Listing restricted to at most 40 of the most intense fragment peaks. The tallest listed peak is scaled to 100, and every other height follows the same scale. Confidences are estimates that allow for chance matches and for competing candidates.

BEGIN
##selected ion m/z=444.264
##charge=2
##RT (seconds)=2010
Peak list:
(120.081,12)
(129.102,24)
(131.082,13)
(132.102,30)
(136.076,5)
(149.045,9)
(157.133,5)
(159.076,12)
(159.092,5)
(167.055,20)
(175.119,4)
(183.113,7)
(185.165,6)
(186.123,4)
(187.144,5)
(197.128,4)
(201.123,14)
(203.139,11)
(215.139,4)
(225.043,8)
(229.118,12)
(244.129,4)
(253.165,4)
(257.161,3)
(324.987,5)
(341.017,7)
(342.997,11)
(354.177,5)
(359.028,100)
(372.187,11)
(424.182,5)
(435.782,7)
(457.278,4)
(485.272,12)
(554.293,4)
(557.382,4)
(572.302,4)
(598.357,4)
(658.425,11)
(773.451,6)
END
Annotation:
y1 +L	132.102
y2 +A	203.139
b3 +AGK	257.161
b4 +D	372.187
b5 +L	485.272
b6 +I	598.357
b4-H2O	354.177
a5	457.278
Call: AGKDLISAL [99%]
Formula: C39H70N10O13 | Intensity explained: 19% | Precursor neutral mass: 886.513 Da | Cleavage: one end was not made by the enzyme

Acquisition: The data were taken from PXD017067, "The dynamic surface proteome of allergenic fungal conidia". Sample conditions: organism: Alternaria alternata; material: resting conidia. The enzyme used for digestion was trypsin. MS used: Q Exactive.